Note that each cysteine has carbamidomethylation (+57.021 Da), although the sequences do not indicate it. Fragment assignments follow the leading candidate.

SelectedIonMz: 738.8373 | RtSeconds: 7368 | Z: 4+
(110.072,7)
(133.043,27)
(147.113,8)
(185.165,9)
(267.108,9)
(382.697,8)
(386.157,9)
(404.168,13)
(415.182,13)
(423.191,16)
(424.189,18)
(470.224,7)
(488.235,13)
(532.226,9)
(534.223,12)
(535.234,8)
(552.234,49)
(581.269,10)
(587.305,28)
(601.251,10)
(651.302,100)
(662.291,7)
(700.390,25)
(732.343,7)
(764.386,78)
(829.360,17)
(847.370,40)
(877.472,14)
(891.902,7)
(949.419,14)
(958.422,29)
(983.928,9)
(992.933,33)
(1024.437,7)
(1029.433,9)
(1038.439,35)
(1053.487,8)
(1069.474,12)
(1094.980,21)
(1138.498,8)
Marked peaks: [(147.113, "y1"), (423.191, "y3"), (552.234, "y4"), (651.302, "y5"), (764.386, "y6"), (382.697, "y6^2"), (877.472, "y7"), (1053.487, "y17^2"), (267.108, "b2"), (404.168, "b3"), (532.226, "b4"), (732.343, "b6"), (847.370, "b7"), (424.189, "b7^2"), (958.422, "b16^2"), (1038.439, "b17^2"), (1094.980, "b18^2"), (488.235, "y4-64"), (534.223, "y4-18"), (587.305, "y5-64"), (700.390, "y6-64"), (386.157, "b3-18"), (601.251, "b5-18"), (829.360, "b7-18"), (415.182, "b7-18^2"), (891.902, "b15-18^2"), (949.419, "b16-18^2"), (1029.433, "b17-18^2"), (110.072, "immonium H"), (133.043, "immonium C(cam)")]
ID: EHHQSLDPNCPRDLTDCLLVEM[+15.9949]EK - secure, 99%
PTMs: oxidation on M22
Calculated mass: 2951.3212 Da
Matched intensity: 85%
Protein's organism: Homo sapiens
Neutral mass: 2951.320 Da

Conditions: The sample is from Homo sapiens. The sample: method: Q Exactive, LC-MS/MS. Enzymatic digestion was performed using trypsin. The method of fragmentation was HCD.